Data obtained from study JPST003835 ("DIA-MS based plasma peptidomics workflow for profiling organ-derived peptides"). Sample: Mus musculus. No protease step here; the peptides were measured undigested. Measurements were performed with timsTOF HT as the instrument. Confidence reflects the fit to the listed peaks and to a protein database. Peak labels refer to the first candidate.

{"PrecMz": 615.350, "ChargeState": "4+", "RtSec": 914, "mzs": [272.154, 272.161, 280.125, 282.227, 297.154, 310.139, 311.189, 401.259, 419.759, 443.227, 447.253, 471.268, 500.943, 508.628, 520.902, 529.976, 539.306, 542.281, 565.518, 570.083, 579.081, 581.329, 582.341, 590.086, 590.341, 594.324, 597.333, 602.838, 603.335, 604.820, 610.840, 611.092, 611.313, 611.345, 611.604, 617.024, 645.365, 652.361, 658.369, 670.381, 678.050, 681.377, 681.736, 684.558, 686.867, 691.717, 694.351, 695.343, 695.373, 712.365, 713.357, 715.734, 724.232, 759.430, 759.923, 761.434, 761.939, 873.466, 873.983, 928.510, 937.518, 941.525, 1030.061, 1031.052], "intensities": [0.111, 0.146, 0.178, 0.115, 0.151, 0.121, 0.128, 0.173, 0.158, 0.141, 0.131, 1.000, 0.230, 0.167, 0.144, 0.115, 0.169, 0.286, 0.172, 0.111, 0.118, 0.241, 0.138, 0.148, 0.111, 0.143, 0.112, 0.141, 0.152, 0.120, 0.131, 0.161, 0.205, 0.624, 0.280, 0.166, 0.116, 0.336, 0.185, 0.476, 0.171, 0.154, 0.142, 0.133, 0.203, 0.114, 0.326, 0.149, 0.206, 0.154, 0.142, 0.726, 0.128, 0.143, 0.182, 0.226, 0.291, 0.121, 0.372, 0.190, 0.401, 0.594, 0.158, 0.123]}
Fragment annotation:
272.161	y3
297.154	b3-NH3
471.268	y9++
542.281	int. PTETL
594.324	b12-NH3++
602.838	b12++
603.335	b12++ iso1
610.840	precursor-H2O++++
611.092	precursor-NH3++++
611.313	b6
686.867	b14-NH3++
694.351	b7-H2O
695.343	b7-NH3
695.373	b14++
712.365	b7
715.734	y21+++
759.430	b15++
761.434	y15++
761.939	y15++ iso1
937.518	b9
941.525	y9
1030.061	b20++
Peptide: NAKPAETPKPIGNAKPTETLKPVG
Confidence: 0.90
Modified residues: none; Explained intensity: 45%; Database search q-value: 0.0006; From protein: Myosin light chain kinase, smooth muscle (Mylk, Q6PDN3); Organism: Mus musculus